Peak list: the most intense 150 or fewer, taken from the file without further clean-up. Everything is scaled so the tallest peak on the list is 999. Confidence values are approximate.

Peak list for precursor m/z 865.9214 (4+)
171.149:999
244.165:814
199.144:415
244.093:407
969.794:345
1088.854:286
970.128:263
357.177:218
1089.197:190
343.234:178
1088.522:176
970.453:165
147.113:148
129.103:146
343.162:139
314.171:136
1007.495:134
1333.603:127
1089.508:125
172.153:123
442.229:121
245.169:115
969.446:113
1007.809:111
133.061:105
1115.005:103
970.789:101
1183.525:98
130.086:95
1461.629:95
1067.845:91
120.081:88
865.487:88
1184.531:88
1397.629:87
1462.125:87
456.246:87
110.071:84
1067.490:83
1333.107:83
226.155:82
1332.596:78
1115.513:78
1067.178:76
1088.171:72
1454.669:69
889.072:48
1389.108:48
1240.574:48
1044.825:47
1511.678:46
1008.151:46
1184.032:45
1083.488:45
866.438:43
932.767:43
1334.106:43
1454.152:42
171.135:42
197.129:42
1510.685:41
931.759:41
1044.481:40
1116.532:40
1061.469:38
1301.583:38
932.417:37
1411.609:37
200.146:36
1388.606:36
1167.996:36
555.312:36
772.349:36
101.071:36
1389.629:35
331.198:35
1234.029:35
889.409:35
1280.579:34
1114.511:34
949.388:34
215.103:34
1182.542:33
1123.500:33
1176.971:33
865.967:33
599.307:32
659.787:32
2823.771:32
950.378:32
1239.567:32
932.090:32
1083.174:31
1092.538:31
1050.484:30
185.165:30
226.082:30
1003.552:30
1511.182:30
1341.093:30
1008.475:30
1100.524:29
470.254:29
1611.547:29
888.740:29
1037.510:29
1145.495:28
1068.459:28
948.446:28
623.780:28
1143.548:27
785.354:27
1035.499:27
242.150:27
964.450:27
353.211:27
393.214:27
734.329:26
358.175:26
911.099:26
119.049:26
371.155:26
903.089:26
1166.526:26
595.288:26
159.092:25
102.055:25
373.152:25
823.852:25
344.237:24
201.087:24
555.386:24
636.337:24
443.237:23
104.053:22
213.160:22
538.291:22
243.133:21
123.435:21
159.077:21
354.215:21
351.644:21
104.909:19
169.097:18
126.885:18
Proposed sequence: VVDQILEGEIHMGGQEHFYM(ox)ETQSMLVVPK, 65% / VVDQILEGEIHM(ox)GGQEHFYMETQSMLVVPK, 20% / VVDQILEGEIHMGGQEHFYMETQSM(ox)LVVPK, 5%
Protein's organism: Homo sapiens | Neutral mass: 3459.656 Da
Matched peaks under the best match: imm. Q = 101.071, imm. E = 102.055, imm. M = 104.053, imm. H = 110.071, imm. F = 120.081, y1-H2O = 129.103, y1-NH3 = 130.086, y1 = 147.113, a2 = 171.149, a2 iso1 = 172.153, int. LV-CO = 185.165, int. VP = 197.129, b2 = 199.144, b2 iso1 = 200.146, int. LV = 213.160, int. VD = 215.103, y2-H2O = 226.155, int. QI = 242.150, int. LE = 243.133, int. DQ = 244.093, y2 = 244.165, y2 iso1 = 245.169, b3 = 314.171, int. VDQ = 343.162, y3 = 343.234, y3 iso1 = 344.237, int. DQI = 357.177, b4 = 442.229, int. VDQI = 456.246, b5-NH3 = 538.291, b5 = 555.312, y5 = 555.386, y23+++ = 888.740, y23+++ iso1 = 889.072, y23+++ iso2 = 889.409, y24+++ = 931.759, y24+++ iso1 = 932.090, y24+++ iso2 = 932.417, b19-NH3++ = 1083.488, y28+++ = 1088.171, y19++ = 1114.511, b22++ = 1280.579, y24-NH3++ = 1388.606, y24-NH3++ iso1 = 1389.108

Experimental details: Source species: Homo sapiens. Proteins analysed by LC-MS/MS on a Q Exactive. Sample conditions: method: Q Exactive, LC-MS/MS. The peptides result from digestion with trypsin. Fragmented by HCD.